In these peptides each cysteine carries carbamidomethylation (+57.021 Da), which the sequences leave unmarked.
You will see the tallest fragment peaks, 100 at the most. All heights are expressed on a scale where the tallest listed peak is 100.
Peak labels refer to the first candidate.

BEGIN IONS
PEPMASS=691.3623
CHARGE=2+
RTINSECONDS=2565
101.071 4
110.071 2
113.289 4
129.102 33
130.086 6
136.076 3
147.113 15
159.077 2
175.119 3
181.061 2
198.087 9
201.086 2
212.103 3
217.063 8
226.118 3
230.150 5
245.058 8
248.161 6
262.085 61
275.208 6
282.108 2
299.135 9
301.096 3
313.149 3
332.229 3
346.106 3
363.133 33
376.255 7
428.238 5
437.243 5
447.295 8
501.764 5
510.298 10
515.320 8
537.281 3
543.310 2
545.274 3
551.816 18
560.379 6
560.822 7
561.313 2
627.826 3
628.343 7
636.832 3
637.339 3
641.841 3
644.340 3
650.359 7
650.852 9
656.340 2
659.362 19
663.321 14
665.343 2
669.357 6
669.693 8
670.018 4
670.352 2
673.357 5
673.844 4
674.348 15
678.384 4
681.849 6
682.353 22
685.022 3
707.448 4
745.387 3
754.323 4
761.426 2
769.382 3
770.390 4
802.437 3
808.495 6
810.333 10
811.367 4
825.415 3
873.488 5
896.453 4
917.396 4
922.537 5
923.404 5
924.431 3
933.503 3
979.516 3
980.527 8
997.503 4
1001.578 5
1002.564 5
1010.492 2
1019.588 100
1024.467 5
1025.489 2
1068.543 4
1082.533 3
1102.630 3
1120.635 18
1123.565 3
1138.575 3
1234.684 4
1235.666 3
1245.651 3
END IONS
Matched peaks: 147.113: y1 +K; 275.208: y2 +K; 376.255: y3 +T; 447.295: y4 +A; 560.379: y5 +L; 707.448: y6 +F; 808.495: y7 +T; 922.537: y8 +N; 1019.588: y9 +P; 510.298: y9^2+; 1120.635: y10 +T; 560.822: y10^2+; 1234.684: y11 +N; 262.085: b2 +M(+15.99)N; 363.133: b3 +T; 129.102: y1-H2O; 130.086: y1-NH3; 1001.578: y9-H2O; 1002.564: y9-NH3; 1102.630: y10-H2O; 551.816: y10-H2O^2+; 198.087: b2-CH4SO; 245.058: b2-NH3; 299.135: b3-CH4SO; 346.106: b3-NH3; 659.362: parent-CH4SO^2+; 682.353: parent-H2O^2+; 212.103: internal-PN; 230.150: internal-TK; 313.149: internal-NTP; 644.340: internal-PNTFLA
Rank 1: M(+15.99)NTPNTFLATKK, firm
Precursor error: +2.1 ppm; Bonds covered: 11 of 11; Order not fixed by the main ion series: none

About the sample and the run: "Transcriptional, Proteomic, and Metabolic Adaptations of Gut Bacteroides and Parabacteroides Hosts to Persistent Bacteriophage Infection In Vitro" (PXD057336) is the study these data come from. The digesting enzyme was trypsin. Spectra were acquired by HCD fragmentation; the instrument was Orbitrap Exploris 480.